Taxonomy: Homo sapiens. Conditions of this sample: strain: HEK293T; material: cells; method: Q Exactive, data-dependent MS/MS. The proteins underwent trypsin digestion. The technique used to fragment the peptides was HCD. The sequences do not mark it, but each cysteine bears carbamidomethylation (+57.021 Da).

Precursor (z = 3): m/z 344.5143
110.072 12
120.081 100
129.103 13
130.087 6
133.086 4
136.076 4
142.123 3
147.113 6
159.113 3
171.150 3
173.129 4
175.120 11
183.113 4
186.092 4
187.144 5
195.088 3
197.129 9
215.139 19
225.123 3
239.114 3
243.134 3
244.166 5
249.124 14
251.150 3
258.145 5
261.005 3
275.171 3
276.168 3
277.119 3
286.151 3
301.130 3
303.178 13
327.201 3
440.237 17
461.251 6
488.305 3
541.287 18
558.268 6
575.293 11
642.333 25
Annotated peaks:
mz,ion
175.120,y1
303.178,y2
440.237,y3
541.287,y4
642.333,y5
277.119,b2
286.151,y2-NH3
249.124,a2
187.144,internal-LT-CO
197.129,internal-LT-H2O
215.139,internal-LT
225.123,internal-EL-H2O
239.114,internal-TH
243.134,internal-EL
110.072,Imm-H
120.081,Imm-F
First choice: FELTTHQR
Confidence: confident
Modified residues: none
Protein's organism: Homo sapiens
Order not shown by the fragments: F1-E2